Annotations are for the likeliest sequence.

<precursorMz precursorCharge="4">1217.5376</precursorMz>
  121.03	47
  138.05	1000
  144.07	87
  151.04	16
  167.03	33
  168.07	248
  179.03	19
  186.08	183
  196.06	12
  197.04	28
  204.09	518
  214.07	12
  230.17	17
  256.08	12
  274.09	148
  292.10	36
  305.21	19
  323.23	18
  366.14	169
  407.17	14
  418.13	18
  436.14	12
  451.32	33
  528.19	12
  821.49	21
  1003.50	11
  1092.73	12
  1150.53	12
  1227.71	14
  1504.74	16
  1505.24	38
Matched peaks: no ion series assigned
Proposed sequence: no reliable match

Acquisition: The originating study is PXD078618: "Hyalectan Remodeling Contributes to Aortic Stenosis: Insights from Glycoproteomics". The specimen is from Homo sapiens. Proteolysis was carried out with trypsin. The peptide ions were fragmented by HCD; the mass spectrometer was Orbitrap Ascend.